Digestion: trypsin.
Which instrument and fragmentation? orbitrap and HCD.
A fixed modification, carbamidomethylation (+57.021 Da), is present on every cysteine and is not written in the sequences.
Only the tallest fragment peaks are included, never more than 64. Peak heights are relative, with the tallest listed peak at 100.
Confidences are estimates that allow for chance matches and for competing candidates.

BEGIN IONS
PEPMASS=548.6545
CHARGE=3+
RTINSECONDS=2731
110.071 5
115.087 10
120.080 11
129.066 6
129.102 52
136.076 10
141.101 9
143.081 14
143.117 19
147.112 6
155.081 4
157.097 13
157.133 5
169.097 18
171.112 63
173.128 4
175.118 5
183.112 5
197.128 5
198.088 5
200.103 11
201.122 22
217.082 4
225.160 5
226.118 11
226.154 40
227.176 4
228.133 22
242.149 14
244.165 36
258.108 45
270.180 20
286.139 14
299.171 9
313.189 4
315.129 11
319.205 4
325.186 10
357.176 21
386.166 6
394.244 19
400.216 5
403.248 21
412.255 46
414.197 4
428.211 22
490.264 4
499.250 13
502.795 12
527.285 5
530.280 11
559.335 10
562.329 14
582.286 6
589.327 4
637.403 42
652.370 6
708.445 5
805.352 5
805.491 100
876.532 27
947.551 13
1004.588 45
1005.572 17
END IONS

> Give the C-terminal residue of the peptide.
Lysine (K)

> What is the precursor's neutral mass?
1642.942 Da, calculated as (m/z − 1.00728) × 3.

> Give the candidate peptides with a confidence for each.
IGVAADIGAAPAPKPAPK (near certain, 99%)

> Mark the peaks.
{"805.491": "y8", "171.112": "b2", "129.102": "y1-H2O", "412.255": "b5", "258.108": "int(AAD)", "1004.588": "y11", "637.403": "y6", "226.154": "y2-H2O", "244.165": "y2", "876.532": "y9", "228.133": "int(GVA)", "357.176": "int(VAAD)", "403.248": "y8 2+", "270.180": "b3", "143.117": "a2", "394.244": "b5-H2O", "169.097": "int(AP)", "143.081": "int(AA)", "242.149": "int(VAA)", "562.329": "int(PAPKPA)", "286.139": "int(DIG)", "157.097": "int(GV)", "947.551": "y10", "502.795": "y11 2+", "200.103": "int(GAA)", "559.335": "y12 2+", "115.087": "int(AA-CO)", "299.171": "int(GVAA)", "141.101": "int(AP-CO)", "652.370": "y14 2+", "147.112": "y1", "129.066": "int(GA)", "527.285": "b6", "708.445": "y7", "319.205": "y6 2+"}

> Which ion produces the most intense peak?
The signal at m/z 805.491 corresponds to y8, namely the last 8 residues (PAPKPAPK), charge 1+.

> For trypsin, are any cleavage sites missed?
Missed sites: 0.

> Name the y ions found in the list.
y1, y2, y6, y7, y8, y9, y10, y11, y12 and y14.

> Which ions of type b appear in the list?
b2, b3, b5 and b6.